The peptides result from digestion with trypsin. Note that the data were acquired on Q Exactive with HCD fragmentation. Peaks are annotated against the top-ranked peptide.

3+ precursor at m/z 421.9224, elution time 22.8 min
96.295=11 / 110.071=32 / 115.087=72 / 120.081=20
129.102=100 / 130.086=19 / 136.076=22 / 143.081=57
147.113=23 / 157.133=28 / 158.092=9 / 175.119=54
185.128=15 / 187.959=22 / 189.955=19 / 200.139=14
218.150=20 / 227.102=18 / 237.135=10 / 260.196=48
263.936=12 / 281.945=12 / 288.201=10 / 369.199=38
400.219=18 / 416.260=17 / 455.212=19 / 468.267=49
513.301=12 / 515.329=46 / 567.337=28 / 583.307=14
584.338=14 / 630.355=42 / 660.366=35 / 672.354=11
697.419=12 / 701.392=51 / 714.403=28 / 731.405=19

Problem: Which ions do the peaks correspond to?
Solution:
mz,ion
175.119,y1
369.199,y3
468.267,y4
567.337,y5
185.128,b2
584.338,b6
697.419,b7
158.092,y1-17
157.133,a2
400.219,internal KN[Deamidated]GV
110.071,imm. H

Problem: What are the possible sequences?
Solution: IAKN[Deamidated]GVIVVGHR - 95%

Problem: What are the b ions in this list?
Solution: b2, b6 and b7.

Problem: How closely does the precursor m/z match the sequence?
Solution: The expected m/z is 421.9226, making the error -0.4 ppm.

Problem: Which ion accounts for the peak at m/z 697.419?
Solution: The peak at m/z 697.419 is assigned to b7, which represents the first 7 residues (IAKNGVI), charge 1+.